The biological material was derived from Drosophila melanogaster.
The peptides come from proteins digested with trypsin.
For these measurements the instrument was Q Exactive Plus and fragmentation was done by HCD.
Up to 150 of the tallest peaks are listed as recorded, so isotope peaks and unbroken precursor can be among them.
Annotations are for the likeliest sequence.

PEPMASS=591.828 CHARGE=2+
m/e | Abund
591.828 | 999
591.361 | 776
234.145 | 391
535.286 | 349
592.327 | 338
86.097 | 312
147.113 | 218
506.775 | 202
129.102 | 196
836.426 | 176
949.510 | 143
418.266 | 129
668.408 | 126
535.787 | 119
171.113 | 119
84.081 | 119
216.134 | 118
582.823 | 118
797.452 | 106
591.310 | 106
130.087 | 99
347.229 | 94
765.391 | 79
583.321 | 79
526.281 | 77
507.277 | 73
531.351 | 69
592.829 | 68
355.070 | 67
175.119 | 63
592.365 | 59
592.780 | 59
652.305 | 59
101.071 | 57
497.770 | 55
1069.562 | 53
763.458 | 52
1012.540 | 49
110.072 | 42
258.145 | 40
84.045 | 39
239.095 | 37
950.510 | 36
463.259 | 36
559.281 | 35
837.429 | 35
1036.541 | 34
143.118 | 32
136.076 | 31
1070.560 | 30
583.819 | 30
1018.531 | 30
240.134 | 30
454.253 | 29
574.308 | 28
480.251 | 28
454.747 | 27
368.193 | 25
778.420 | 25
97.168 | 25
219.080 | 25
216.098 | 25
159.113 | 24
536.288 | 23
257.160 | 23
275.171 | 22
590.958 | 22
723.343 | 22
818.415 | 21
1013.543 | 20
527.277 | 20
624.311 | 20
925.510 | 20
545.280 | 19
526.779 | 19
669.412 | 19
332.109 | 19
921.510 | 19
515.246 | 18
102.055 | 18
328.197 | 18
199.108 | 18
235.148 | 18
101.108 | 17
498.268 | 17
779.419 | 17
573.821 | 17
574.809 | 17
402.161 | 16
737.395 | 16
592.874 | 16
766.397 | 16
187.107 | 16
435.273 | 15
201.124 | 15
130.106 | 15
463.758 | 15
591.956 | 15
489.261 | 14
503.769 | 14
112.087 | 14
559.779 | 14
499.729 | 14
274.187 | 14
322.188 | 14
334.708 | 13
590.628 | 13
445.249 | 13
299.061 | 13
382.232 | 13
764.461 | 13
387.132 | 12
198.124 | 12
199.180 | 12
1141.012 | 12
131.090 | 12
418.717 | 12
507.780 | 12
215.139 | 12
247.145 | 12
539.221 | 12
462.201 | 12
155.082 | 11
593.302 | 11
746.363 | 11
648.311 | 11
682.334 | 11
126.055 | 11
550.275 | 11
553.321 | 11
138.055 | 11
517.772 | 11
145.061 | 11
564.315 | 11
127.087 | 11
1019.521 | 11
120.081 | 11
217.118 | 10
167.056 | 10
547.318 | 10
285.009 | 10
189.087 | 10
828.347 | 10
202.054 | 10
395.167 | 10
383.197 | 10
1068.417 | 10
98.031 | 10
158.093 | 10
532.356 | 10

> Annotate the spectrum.
y1 +K = 147.11, y2 +S = 234.15, y3 +I = 347.23, y4 +A = 418.27, y5 +L = 531.35, y6 +H = 668.41, y6++ = 334.71, y7 +E = 797.45, y8 +Q = 925.51, y8++ = 463.26, y9 +S = 1012.54, y9++ = 506.78, y10 +G = 1069.56, y10++ = 535.29, b2 +LG = 171.11, b3 +S = 258.15, b5 +QE = 515.25, b6 +H = 652.31, b7 +L = 765.39, b7++ = 383.20, b8 +A = 836.43, b8++ = 418.72, b9 +I = 949.51, b10 +S = 1036.54, y1-H2O = 129.10, y1-NH3 = 130.09, y2-H2O = 216.13, y2-NH3 = 217.12, y8-H2O++ = 454.25, y8-NH3++ = 454.75, y9-H2O++ = 497.77, y10-H2O++ = 526.28, b3-H2O = 240.13, b4-H2O = 368.19, b8-H2O = 818.42, b10-H2O = 1018.53, b10-NH3 = 1019.52, a2 = 143.12, a6 = 624.31, a7 = 737.40, a9 = 921.51, p-H2O++ = 582.82, p++ = 591.83, int(GS) = 145.06, int(IS) = 201.12, int(SQ) = 216.10, int(HLA) = 322.19, int(QEH) = 395.17, int(GSQE) = 402.16, int(HLAI) = 435.27, immonium E-H2O = 84.05, immonium K-NH3 = 84.08, immonium L/I = 86.10, immonium Q = 101.07, immonium K = 101.11, immonium E = 102.06, immonium H = 110.07, y1-H2O isotope = 130.11, y1-NH3 isotope = 131.09, y2 isotope = 235.15, y8++ isotope = 463.76, y9-H2O++ isotope = 498.27, y9++ isotope = 507.28, y9++ 2nd isotope = 507.78, y10-H2O++ isotope = 526.78, y10-H2O++ 2nd isotope = 527.28, y5 isotope = 532.36, y10++ isotope = 535.79, y10++ 2nd isotope = 536.29, p-H2O++ isotope = 583.32, p-H2O++ 2nd isotope = 583.82, p++ isotope = 592.33, p++ 2nd isotope = 592.83, y6 isotope = 669.41, b7 isotope = 766.40, b8 isotope = 837.43, b9 isotope = 950.51, y9 isotope = 1013.54, y10 isotope = 1070.56

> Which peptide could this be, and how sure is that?
LGSQEHLAISK
Estimated confidence: 0.99
Other possibilities: none found

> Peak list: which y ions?
y1, y2, y3, y4, y5, y6, y7, y8, y9 and y10.